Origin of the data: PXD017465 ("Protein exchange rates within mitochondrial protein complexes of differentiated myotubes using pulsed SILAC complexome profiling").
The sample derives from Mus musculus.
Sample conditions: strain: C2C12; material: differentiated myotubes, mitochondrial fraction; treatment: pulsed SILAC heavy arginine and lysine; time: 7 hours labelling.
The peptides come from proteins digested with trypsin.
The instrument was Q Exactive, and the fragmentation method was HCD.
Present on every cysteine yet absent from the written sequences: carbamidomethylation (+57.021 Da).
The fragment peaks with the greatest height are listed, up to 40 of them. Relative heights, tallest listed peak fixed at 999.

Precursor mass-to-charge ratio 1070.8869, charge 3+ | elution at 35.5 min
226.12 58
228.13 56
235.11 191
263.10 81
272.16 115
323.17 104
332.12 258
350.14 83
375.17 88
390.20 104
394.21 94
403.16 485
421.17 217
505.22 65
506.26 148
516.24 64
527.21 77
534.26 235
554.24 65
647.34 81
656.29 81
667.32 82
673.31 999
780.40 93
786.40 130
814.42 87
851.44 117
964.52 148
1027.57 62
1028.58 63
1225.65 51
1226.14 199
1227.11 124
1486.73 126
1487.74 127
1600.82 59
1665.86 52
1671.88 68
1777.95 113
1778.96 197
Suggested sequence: N(deam)FSAIINPPQACILAIGASEDKLIPADNEK - probable, 90%
Modified residues: deamidation on N1; Elemental formula: C141H228N36O47S; Mass error: +3.4 ppm; Cleavages seen: 11 of 29; From protein: Dihydrolipoyllysine-residue acetyltransferase component of pyruvate dehydrogenase complex, mitochondrial (Dlat, Q8BMF4); Location: 570-599; Organism: Mus musculus; Order not shown by the fragments: N1-F2, N7-I16, G17-D21, K22-L23, P25-A26, N28-K30
Fragment matches:
* 226.12 = int(PQ)
* 228.13 = int(IN)
* 235.11 = a2
* 263.10 = b2
* 272.16 = int(SAI)
* 323.17 = int(PPQ)
* 332.12 = b3-18
* 350.14 = b3
* 390.20 = y3
* 394.21 = int(PPQA)
* 403.16 = b4-18
* 421.17 = b4
* 505.22 = y4
* 506.26 = a5
* 516.24 = b5-18
* 527.21 = int(PADNE)
* 534.26 = b5
* 554.24 = int(PPQAC)
* 647.34 = b6
* 656.29 = y6-17
* 667.32 = int(PPQACI)
* 673.31 = y6
* 786.40 = y7
* 1027.57 = y9
* 1028.58 = y9 iso1
* 1486.73 = y14
* 1487.74 = y14 iso1